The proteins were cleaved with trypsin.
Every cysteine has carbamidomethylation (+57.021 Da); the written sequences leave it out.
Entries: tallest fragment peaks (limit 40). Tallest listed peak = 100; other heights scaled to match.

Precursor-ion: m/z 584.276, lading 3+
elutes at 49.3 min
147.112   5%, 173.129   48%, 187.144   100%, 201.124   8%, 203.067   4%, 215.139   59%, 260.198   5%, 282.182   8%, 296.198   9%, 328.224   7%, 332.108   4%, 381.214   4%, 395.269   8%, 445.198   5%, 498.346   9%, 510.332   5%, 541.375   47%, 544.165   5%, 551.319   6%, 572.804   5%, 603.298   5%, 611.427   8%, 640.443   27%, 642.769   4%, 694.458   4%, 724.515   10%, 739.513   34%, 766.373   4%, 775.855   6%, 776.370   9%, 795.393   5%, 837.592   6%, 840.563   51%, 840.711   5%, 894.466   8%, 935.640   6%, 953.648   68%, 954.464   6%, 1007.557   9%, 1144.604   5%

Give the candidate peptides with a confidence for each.
1) SIDMCHLVEDGLSFK: secure, 99%

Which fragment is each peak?
y1 = 147.112, y3 = 381.214, y5 = 551.319, y7 = 795.393, y8 = 894.466, y9 = 1007.557, y10 = 1144.604, y10^2 = 572.804, y13^2 = 775.855, b2 = 201.124, a2 = 173.129
Probable second peptide in the scan: TILTVVPALIK (2+, m/z 584.39): b2 = 215.139, y2 = 260.198, b3 = 328.224, y5 = 541.375, y6 = 640.443, y7 = 739.513, y8 = 840.563, y9 = 953.648